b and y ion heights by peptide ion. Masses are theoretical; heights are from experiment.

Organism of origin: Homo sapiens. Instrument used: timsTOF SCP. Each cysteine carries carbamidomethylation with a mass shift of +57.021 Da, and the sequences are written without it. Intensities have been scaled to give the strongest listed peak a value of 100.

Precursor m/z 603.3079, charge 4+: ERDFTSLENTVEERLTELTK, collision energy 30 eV
361.245	38 (y3)
401.178	65 (b3)
548.246	73 (b4)
559.806	100 (y9^2)
591.335	32 (y5)
609.340	68 (y10^2)
649.294	71 (b5)
659.864	67 (y11^2)
704.419	88 (y6)
716.886	78 (y12^2)
736.326	9 (b6)
781.407	64 (y13^2)
837.949	71 (y14^2)
849.410	69 (b7)
978.453	39 (b8)
1118.605	89 (y9)

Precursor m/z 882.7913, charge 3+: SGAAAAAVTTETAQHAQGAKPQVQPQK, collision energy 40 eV
287.135	82 (b4)
358.172	89 (b5)
372.224	53 (y3)
429.209	48 (b6)
500.246	100 (b7)
500.283	20 (y4)
599.315	55 (b8)
599.351	57 (y5)
604.841	65 (y11^2)
640.359	53 (y12^2)
700.362	51 (b9)
772.918	63 (y14^2)
801.410	40 (b10)
808.437	86 (y15^2)
824.462	66 (y7)
858.961	81 (y16^2)
911.956	48 (b20^2)
923.482	60 (y17^2)
952.557	45 (y8)
974.006	32 (y18^2)
1024.511	68 (b22^2)
1024.530	57 (y19^2)
1031.500	12 (b12)
1074.046	89 (b23^2)
1074.064	88 (y20^2)
1080.616	61 (y10)
1109.582	25 (y21^2)
1145.101	11 (y22^2)
1180.620	39 (y23^2)

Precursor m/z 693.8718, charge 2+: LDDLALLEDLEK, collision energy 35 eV
229.118	20 (b2)
276.155	20 (y2)
344.145	100 (b3)
389.239	21 (y3)
457.229	32 (b4)
504.266	26 (y4)
528.266	38 (b5)
633.309	76 (y5)
641.350	21 (b6)
746.393	65 (y6)
859.477	68 (y7)
883.477	10 (b8)
930.514	52 (y8)
998.504	7 (b9)
1043.598	27 (y9)
1158.625	15 (y10)
1273.652	16 (y11)

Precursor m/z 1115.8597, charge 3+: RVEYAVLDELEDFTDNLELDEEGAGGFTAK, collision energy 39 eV
319.198	36 (y3)
466.266	40 (y4)
523.287	88 (y5)
580.309	69 (y6)
594.817	75 (b10^2)
619.320	63 (b5)
651.346	47 (y7)
659.338	55 (b11^2)
662.307	55 (y13^2)
708.367	59 (y8)
716.851	68 (b12^2)
718.388	40 (b6)
718.849	100 (y14^2)
831.472	42 (b7)
837.410	43 (y9)
966.453	41 (y10)
1011.986	50 (b17^2)
1076.508	35 (b18^2)
1081.480	42 (y11)
1190.563	16 (b20^2)
1194.564	8 (y12)
1255.084	78 (b21^2)
1317.668	10 (b11)
1319.606	63 (b22^2)
1323.606	36 (y13)
1348.116	50 (b23^2)
1436.690	15 (y14)

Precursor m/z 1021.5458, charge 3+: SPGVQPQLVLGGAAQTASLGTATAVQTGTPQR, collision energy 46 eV
341.182	58 (b4)
400.230	87 (y3)
469.241	100 (b5)
501.278	60 (y4)
558.299	79 (y5)
615.826	97 (y12^2)
659.347	92 (y6)
694.352	47 (b7)
700.878	78 (y14^2)
744.394	77 (y15^2)
779.913	80 (y16^2)
787.406	95 (y7)
807.436	18 (b8)
886.474	69 (y8)
906.504	25 (b9)
957.511	88 (y9)
994.014	75 (y21^2)
1019.588	75 (b10)
1058.559	29 (y10)
1076.610	30 (b11)
1129.596	60 (y11)
1133.631	32 (b12)
1230.644	50 (y12)
1275.706	75 (b14)
1287.665	54 (y13)

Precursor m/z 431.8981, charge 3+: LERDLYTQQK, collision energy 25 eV
275.171	55 (y2)
504.278	48 (y4)
514.262	36 (b4)
526.280	4 (y8^2)
574.291	57 (b9^2)
590.801	100 (y9^2)
627.346	40 (b5)
667.341	32 (y5)
780.425	34 (y6)
790.409	42 (b6)
891.457	24 (b7)

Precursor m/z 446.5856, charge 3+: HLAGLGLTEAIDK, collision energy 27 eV
251.150	64 (b2)
262.140	85 (y2)
375.224	63 (y3)
379.209	100 (b4)
382.227	93 (b8^2)
423.732	91 (y8^2)
446.261	64 (y4)
492.293	91 (b5)
549.314	62 (b6)
575.304	61 (y5)
662.398	32 (b7)
676.351	44 (y6)
846.457	82 (y8)

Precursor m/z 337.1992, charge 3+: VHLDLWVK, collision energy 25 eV
246.181	80 (y2)
350.219	51 (b3)
387.231	45 (y6^2)
432.261	57 (y3)
465.246	100 (b4)
578.330	62 (b5)

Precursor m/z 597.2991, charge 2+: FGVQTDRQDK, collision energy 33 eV
205.097	40 (b2)
304.166	44 (b3)
432.224	40 (b4)
533.272	40 (b5)
546.299	100 (y4)
648.299	29 (b6)
661.326	46 (y5)
762.374	66 (y6)
804.400	36 (b7)
890.433	86 (y7)
932.458	39 (b8)
989.501	41 (y8)
1046.522	50 (y9)
1047.485	22 (b9)